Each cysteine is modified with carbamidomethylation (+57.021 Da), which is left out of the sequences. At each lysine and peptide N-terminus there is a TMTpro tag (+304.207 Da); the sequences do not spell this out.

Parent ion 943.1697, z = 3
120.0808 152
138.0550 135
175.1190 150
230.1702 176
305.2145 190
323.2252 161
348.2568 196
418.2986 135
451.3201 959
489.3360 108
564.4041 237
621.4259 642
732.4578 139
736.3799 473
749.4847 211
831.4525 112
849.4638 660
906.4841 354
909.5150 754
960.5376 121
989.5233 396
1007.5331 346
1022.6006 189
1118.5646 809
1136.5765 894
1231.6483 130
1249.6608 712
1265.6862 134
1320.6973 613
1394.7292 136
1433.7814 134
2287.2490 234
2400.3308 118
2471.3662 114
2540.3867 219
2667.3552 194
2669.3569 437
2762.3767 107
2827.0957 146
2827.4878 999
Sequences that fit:
* TDNTLGTEIAIEDQICQGLK | 0.99
Elemental formula: C108[13C]14H205N27[15N]4O42S | Calculated mass: 2826.4930 Da | Precursor error: -2.0 ppm | Cleavages seen: 15 of 19 | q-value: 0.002 | From protein: Non-selective voltage-gated ion channel VDAC2 (Vdac2, P81155) | Location: 89-108 | Organism: Rattus norvegicus
Fragment matches:
| m/z | ion |
|---|---|
| 2827.4878 | precursor+ |
| 451.3201 | y1+ |
| 1136.5765 | b8+ |
| 1118.5646 | b8-H2O+ |
| 909.5150 | y5+ |
| 1249.6608 | b9+ |
| 849.4638 | b5+ |
| 621.4259 | y3+ |
| 1320.6973 | b10+ |
| 736.3799 | b4+ |
| 989.5233 | b7-H2O+ |
| 906.4841 | b6+ |
| 1007.5331 | b7+ |
| 564.4041 | y2+ |
| 749.4847 | y4+ |
| 305.2145 | cleaved tag |
| 1022.6006 | y6+ |
| 732.4578 | y4-NH3+ |
| 1394.7292 | y9+ |
| 1265.6862 | y8+ |
| 1433.7814 | b11+ |
| 1231.6483 | b9-H2O+ |
| 831.4525 | b5-H2O+ |

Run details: The origin of the sample is Rattus norvegicus. Recorded for this sample: material: hippocampus; time: aged (70 weeks old at start); tmt mix: ethanol gavage and water gavage rats; fraction: 18. Protease: trypsin. Measured on Q Exactive HF.